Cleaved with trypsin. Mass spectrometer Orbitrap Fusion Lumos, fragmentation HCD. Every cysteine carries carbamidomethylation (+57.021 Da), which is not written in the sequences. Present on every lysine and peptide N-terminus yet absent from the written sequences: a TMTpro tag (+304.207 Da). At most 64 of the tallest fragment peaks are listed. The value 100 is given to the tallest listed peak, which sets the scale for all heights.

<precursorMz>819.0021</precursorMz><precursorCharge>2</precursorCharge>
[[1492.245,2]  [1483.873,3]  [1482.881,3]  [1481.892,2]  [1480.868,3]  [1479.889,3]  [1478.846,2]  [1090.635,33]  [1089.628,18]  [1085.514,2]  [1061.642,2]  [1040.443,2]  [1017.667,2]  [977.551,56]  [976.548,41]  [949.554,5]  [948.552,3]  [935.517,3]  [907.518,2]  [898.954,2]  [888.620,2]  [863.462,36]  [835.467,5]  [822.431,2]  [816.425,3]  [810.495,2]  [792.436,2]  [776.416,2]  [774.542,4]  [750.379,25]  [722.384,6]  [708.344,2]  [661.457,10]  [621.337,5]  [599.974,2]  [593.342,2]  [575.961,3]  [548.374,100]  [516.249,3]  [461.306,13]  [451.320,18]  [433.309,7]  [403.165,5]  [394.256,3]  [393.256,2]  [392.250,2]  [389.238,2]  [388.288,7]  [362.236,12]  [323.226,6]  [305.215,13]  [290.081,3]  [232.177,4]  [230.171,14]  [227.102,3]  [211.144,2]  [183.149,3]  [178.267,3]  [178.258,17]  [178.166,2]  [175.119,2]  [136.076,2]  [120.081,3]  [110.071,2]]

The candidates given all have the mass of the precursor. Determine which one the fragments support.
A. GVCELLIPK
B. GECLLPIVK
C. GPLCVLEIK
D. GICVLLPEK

It is A, GVCELLIPK.

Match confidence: very strong, 99%
Peak annotations: [(548.374, "y2+"), (976.548, "b6+"), (863.462, "b5+"), (750.379, "b4+"), (451.320, "y1+"), (1089.628, "b7+"), (305.215, "cleaved tag"), (461.306, "b2+"), (362.236, "b1+"), (661.457, "y3+"), (433.309, "a2+"), (722.384, "a4+"), (835.467, "a5+"), (621.337, "b3+"), (403.165, "internal-CEL"), (774.542, "y4+"), (948.552, "a6+"), (290.081, "internal-CE"), (183.149, "internal-IP-CO"), (516.249, "internal-CELL"), (211.144, "internal-IP"), (810.495, "precursor-NH3++"), (1061.642, "a7+"), (593.342, "a3+")]